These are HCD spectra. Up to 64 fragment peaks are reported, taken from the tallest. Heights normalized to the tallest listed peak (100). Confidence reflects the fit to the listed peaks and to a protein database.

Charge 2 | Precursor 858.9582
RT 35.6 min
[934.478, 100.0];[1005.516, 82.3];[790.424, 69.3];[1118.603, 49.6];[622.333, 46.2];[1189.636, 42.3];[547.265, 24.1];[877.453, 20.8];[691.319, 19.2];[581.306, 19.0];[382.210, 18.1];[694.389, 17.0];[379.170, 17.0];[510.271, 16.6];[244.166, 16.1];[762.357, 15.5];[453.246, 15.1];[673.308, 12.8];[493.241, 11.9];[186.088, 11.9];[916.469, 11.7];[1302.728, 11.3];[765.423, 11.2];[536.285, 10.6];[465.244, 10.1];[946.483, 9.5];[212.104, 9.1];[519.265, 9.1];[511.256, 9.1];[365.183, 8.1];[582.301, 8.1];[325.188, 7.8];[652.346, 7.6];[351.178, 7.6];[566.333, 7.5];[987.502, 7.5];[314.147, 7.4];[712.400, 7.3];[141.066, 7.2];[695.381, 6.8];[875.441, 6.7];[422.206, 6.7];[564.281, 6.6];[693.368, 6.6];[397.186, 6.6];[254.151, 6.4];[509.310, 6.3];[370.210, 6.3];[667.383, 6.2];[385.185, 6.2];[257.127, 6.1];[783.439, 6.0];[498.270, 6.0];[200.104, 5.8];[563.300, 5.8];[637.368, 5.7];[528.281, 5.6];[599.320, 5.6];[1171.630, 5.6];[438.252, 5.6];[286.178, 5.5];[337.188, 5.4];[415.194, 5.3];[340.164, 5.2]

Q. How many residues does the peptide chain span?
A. Number of residues: 19.

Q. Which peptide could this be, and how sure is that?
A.
  GGAQTLALAGSPAPSGHPK - 0.99

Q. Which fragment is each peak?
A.
y2: 244.17
y4: 438.25
y6: 622.33
y7: 693.37
y8: 790.42
y9: 877.45
y10: 934.48
y11: 1005.52
y12: 1118.60
y13: 1189.64
y14: 1302.73
b3: 186.09
b4: 314.15
b5: 415.19
b6: 528.28
b7: 599.32
b8: 712.40
b9: 783.44
y10-H2O: 916.47
y11-H2O: 987.50
y13-H2O: 1171.63
b5-H2O: 397.19
b6-H2O: 510.27
b6-NH3: 511.26
b7-H2O: 581.31
b8-H2O: 694.39
b8-NH3: 695.38
b9-H2O: 765.42
internal-AQ: 200.10
internal-GAQ: 257.13
internal-TLA: 286.18
internal-PAPSGH: 547.27